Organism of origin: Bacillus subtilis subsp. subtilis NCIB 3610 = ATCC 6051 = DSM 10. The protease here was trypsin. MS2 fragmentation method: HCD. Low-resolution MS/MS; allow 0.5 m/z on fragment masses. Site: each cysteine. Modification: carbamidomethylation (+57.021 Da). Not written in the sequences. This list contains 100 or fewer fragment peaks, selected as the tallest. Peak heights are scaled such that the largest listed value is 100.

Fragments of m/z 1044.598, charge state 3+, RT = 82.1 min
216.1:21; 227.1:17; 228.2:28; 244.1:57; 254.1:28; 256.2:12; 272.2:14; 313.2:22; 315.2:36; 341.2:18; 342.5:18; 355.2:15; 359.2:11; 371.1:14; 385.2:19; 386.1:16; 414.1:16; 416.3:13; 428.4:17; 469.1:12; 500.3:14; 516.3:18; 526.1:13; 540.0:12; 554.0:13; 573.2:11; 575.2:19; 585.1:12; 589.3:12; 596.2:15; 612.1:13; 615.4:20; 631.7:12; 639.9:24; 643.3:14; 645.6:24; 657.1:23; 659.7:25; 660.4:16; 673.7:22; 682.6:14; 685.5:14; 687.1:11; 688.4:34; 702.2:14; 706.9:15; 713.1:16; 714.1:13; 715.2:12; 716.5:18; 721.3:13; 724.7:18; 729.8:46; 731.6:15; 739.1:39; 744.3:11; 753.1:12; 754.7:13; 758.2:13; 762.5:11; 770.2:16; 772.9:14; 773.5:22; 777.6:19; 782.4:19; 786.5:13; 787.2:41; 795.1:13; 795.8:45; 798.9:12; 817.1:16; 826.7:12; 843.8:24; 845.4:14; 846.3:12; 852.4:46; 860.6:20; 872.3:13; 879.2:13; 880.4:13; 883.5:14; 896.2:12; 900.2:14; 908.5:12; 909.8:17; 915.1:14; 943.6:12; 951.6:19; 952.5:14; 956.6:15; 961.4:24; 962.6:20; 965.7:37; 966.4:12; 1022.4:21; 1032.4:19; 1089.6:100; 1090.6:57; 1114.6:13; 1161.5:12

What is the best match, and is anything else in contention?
{"SKDGINSKDFLIGTLIGGIIGATTALFLAPK": "99%"}

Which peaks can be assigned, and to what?
244.1 y(2) | 315.2 y(3) | 428.4 y(4) | 688.4 y(6) | 961.4 y(9) | 1089.6 y(11) | 879.2 y(18)^2 | 216.1 b(2) | 702.2 b(7) | 739.1 b(14)^2 | 795.8 b(15)^2 | 852.4 b(16)^2 | 880.4 b(17)^2 | 965.7 b(19)^2 | 371.1 b(4)-17 | 1090.6 y(11) isotope

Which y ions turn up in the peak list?
y2, y3, y4, y6, y9, y11 and y18.

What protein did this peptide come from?
Uncharacterized protein YtxH (ytxH, P40780), residues 2 to 32.